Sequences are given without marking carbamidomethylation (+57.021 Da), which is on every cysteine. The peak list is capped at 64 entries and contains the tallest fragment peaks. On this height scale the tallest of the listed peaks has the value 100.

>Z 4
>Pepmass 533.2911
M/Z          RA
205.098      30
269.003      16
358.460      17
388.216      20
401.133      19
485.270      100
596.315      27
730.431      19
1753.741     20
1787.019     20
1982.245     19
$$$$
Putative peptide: FGIGHSIKEILNAHQPPSGK (low)
Peak assignments: 388.22 -> y4+ | 485.27 -> y5+ | 205.10 -> b2+ | 596.32 -> y6-NH3+

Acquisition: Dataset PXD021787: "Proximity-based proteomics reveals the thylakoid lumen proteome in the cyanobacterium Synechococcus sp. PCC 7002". Organisms in this study: Synechococcus sp. and Picosynechococcus sp. PCC 7002. Sample conditions: strain: PCC 7002; material: cells; medium: A+ medium, 37 °C, continuous light; treatment: biotin-phenol 2.5 mM 30 min then H2O2 10 mM 1 min (APEX2 labelling); extract: streptavidin enrichment of biotinylated proteins, on-bead trypsin digest. Digestion was done with trypsin. Data acquired on Q Exactive HF-X. Fragment m/z values are singly charged equivalents where a charge could be assigned, and as recorded otherwise.